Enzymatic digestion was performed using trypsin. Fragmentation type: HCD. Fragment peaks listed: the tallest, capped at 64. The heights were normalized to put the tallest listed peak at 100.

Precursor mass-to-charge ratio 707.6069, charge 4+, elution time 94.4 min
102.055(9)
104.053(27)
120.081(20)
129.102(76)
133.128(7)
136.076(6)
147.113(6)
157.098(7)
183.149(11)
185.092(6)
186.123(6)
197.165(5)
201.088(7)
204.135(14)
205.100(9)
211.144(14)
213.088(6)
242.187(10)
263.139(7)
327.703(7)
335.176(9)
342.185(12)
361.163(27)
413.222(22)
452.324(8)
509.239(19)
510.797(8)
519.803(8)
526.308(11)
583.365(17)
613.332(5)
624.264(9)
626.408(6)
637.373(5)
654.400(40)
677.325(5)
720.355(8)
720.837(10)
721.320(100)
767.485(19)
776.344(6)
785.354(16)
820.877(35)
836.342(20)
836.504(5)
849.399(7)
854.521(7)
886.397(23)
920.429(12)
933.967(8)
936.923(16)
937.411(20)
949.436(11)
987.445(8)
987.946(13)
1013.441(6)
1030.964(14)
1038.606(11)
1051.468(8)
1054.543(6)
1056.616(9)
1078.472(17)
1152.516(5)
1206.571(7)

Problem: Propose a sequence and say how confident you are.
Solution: KLPLMALSTTMAESFKELDPDSSMGK (confidence 0.99)

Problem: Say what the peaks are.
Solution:
y1 +K	147.113
y2 +G	204.135
y3 +M	335.176
y5 +SS	509.239
y6 +D	624.264
y7 +P	721.320
y7(2+)	361.163
y8 +D	836.342
y9 +L	949.436
y10 +E	1078.472
y11 +K	1206.571
y12(2+) +F	677.325
y13(2+) +S	720.837
y14(2+) +E	785.354
y15(2+) +A	820.877
y16(2+) +M	886.397
y17(2+) +T	936.923
y18(2+) +T	987.445
y19(2+) +S	1030.964
b2 +KL	242.187
b4 +PL	452.324
b5 +M	583.365
b6 +A	654.400
b6(2+)	327.703
b7 +L	767.485
b8 +S	854.521
b10 +TT	1056.616
y1-H2O	129.102
y2-H2O	186.123
b6-NH3	637.373
b8-H2O	836.504
b10-H2O	1038.606
b10-H2O(2+)	519.803
a6	626.408
internal LP-CO	183.149
internal DP-CO	185.092
internal AE	201.088
internal LP	211.144
internal DP	213.088
internal PLM	342.185
internal PLMA	413.222
internal PLMAL	526.308
imm(E)	102.055
imm(M)	104.053
imm(F)	120.081
y18(2+) iso1	987.946

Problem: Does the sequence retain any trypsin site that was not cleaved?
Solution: 2 missed: after K1 and K16.

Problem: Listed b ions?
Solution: b2, b4, b5, b6, b7, b8 and b10.

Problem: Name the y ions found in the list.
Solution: y1, y2, y3, y5, y6, y7, y8, y9, y10, y11, y12, y13, y14, y15, y16, y17, y18 and y19.